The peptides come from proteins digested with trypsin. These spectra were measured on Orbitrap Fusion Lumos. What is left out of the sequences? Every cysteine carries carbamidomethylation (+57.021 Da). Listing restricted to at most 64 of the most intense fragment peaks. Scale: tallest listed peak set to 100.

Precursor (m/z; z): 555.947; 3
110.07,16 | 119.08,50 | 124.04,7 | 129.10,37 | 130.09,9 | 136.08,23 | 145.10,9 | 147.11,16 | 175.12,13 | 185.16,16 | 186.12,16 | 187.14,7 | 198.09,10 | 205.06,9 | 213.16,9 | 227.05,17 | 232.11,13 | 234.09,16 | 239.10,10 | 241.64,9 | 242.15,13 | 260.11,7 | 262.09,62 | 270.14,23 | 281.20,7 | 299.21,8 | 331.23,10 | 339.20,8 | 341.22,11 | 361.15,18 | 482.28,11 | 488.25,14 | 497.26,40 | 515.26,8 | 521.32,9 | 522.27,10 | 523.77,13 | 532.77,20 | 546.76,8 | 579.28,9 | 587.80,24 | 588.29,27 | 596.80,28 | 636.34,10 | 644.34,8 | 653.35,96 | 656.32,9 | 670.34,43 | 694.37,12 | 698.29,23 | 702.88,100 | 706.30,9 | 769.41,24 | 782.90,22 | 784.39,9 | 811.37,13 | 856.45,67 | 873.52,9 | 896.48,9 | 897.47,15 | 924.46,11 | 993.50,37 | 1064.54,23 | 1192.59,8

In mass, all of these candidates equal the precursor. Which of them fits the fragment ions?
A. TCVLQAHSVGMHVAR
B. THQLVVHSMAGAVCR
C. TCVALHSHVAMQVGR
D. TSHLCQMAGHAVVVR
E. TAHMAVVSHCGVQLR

Choice A (TCVLQAHSVGMHVAR).

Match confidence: secure, 99%
Interpreted peaks: y1 at 175.12, y4 at 482.28, y4(2+) at 241.64, y6 at 670.34, y7 at 769.41, y8 at 856.45, y9 at 993.50, y9(2+) at 497.26, y10 at 1064.54, y10(2+) at 532.77, y11(2+) at 596.80, y12(2+) at 653.35, y13(2+) at 702.88, y14(2+) at 782.90, y14(3+) at 522.27, b2 at 262.09, b3 at 361.15, y9-18(2+) at 488.25, y10-18(2+) at 523.77, y11-18(2+) at 587.80, y11-17(2+) at 588.29, y12-18(2+) at 644.34, y13-17(2+) at 694.37, a2 at 234.09, int(VL-28) at 185.16, int(VL) at 213.16, int(CV-28) at 232.11, int(LQ) at 242.15, int(CV) at 260.11, int(VLQ) at 341.22, Imm-H at 110.07